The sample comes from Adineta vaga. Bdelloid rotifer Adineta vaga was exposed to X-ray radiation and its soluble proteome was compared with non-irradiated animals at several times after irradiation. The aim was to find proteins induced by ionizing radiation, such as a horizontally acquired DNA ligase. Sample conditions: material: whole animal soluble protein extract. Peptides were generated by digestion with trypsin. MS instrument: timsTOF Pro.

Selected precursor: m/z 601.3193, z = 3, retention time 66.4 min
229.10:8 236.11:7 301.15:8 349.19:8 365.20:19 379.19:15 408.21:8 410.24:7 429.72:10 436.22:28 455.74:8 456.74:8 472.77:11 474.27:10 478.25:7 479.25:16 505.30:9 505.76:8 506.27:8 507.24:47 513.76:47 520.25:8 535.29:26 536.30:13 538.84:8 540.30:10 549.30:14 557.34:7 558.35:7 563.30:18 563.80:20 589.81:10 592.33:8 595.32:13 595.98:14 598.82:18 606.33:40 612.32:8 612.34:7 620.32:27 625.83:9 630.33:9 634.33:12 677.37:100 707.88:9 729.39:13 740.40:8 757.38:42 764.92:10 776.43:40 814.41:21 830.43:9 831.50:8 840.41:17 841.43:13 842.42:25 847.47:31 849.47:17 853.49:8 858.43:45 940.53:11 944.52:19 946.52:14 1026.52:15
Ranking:
- C(+39.99)IIHLHTPAVAAVSAMK, likely, 70%
Matched peaks: 229.10 (a2), 349.19 (y3), 379.19 (b6++), 410.24 (internal PAVAA), 429.72 (b7++), 436.22 (y4), 472.77 (y10++), 478.25 (b8++), 507.24 (b4), 513.76 (b9++), 535.29 (y5), 563.30 (b10++), 563.80 (b10++ isotope), 589.81 (b11-H2O++), 592.33 (a5), 598.82 (b11++), 606.33 (y6), 620.32 (b5), 634.33 (b12++), 677.37 (y7), 707.88 (y14-H2O++), 729.39 (a6), 757.38 (b6), 764.92 (y15-NH3++), 776.43 (y8), 830.43 (a7), 840.41 (b7-H2O), 847.47 (y9), 858.43 (b7), 944.52 (y10), 1026.52 (b9)